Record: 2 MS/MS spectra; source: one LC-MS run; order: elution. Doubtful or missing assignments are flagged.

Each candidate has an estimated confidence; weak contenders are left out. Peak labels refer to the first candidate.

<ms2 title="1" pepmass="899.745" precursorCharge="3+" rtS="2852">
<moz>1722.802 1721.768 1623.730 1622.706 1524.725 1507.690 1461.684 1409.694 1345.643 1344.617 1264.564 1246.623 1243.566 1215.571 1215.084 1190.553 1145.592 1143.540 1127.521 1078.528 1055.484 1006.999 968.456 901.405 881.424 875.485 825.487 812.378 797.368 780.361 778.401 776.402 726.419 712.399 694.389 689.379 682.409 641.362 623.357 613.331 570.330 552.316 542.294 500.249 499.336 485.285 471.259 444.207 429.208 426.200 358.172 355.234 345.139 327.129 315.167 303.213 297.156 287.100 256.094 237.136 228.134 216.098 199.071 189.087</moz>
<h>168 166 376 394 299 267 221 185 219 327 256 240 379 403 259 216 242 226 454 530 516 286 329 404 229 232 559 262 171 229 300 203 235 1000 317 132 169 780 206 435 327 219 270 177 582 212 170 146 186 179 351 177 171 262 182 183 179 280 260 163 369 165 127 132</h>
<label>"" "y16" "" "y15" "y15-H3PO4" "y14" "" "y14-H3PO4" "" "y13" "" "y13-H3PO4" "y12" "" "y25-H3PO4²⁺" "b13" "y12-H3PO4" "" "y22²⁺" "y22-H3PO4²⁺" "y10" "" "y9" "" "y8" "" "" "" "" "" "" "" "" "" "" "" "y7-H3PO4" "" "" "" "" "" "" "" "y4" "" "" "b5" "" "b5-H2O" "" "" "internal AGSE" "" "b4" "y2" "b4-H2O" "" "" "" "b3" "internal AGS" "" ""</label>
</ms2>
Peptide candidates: {"VAGSEGSSSTLVDYTSTSSTGGS(+79.97)PVRK": "95%"}
Precursor neutral mass: 2696.213 Da

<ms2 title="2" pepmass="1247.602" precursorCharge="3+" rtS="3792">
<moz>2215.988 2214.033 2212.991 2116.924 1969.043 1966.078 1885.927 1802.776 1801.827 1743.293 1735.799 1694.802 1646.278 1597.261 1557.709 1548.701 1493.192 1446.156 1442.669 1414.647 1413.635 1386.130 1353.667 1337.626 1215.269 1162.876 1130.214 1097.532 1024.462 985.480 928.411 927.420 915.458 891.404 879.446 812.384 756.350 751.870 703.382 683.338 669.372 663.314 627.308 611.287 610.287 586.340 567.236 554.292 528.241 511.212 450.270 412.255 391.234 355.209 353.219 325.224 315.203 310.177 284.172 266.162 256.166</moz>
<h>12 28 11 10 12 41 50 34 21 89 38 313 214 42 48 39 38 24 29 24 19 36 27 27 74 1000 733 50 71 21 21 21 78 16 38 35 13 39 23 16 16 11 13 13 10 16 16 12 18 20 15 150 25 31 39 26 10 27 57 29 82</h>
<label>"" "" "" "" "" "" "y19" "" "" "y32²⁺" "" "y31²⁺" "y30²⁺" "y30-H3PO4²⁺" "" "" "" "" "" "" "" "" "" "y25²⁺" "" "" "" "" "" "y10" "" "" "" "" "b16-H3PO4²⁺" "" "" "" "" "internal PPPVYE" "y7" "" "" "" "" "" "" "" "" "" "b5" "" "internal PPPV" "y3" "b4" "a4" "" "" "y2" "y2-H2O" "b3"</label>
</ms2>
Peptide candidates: {"AAIPPPVYEEPDRPRS(+79.97)PTGPSNSFLANMGGTVAHK": "75%"}
Precursor neutral mass: 3739.784 Da

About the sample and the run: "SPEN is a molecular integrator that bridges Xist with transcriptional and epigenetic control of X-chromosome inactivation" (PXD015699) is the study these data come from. Species of origin: Mus musculus. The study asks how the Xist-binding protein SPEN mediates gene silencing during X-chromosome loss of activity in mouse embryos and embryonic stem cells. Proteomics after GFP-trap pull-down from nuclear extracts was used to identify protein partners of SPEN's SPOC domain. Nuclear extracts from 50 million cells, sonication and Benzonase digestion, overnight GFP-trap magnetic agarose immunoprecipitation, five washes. Protein digestion was performed with trypsin. Instrument = Q Exactive HF-X; fragmentation = HCD.